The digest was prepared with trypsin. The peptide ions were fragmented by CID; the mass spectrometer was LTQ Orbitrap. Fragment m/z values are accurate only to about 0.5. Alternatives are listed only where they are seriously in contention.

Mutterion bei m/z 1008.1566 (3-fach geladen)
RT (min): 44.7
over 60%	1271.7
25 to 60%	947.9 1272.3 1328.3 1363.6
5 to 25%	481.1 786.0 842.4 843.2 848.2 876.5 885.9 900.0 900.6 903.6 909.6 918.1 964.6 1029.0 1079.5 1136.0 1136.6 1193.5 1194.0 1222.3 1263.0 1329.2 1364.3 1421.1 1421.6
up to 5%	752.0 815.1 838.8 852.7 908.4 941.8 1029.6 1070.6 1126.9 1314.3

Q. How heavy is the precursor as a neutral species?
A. 3021.448 Da; that is (m/z − 1.00728) times 3.

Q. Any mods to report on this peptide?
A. No, nothing to report.

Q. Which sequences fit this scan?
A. VDVSQHELVPEHTVLDEETLDGVLADY 98%

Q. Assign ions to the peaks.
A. y4 = 481.1; b14++ = 786.0; b15++ = 842.4; b23+++ = 848.2; b24+++ = 885.9; b16++ = 900.0; b8 = 908.4; b25+++ = 909.6; b26+++ = 947.9; b17++ = 964.6; b18++ = 1029.0; b19-H2O++ = 1070.6; b19++ = 1079.5; b20++ = 1136.0; b21++ = 1193.5; b22++ = 1222.3; b23++ = 1271.7; b24++ = 1328.3; b25++ = 1363.6; b26++ = 1421.6

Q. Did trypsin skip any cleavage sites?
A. Zero.